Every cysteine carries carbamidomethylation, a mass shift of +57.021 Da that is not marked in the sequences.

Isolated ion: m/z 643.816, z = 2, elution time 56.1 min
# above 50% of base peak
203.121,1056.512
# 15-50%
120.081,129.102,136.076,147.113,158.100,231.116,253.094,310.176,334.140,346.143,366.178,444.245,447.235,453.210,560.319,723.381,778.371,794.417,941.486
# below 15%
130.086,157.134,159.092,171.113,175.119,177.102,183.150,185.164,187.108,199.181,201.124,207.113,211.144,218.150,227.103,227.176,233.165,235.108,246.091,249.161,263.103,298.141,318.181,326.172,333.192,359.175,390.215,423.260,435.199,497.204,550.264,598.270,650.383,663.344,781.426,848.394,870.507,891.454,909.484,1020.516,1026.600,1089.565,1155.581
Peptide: MVDFAYIGGWK
Estimated probability: 99%
Molecular formula: C62H87N13O15S | Calculated mass: 1285.6165 Da | Backbone bonds with an ion: 10 of 10
Identified fragments: 147.113 -> y1, 333.192 -> y2, 390.215 -> y3, 447.235 -> y4, 560.319 -> y5, 723.381 -> y6, 794.417 -> y7, 941.486 -> y8, 1056.512 -> y9, 1155.581 -> y10, 231.116 -> b2, 346.143 -> b3, 129.102 -> y1-H2O, 130.086 -> y1-NH3, 203.121 -> a2, 171.113 -> internal IG, 207.113 -> internal AY-CO, 235.108 -> internal AY, 263.103 -> internal DF, 334.140 -> internal DFA, 497.204 -> internal DFAY, 120.081 -> Imm-F, 136.076 -> Imm-Y, 159.092 -> Imm-W

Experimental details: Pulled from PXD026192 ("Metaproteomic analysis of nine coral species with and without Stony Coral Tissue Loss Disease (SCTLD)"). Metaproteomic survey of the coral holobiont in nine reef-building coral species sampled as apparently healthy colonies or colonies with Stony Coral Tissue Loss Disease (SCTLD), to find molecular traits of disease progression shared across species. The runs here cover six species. Experimental condition: organism: Meandrina meandrites; material: coral nubbin (tissue with skeleton). The peptides result from digestion with trypsin. Acquired on Orbitrap Fusion Lumos.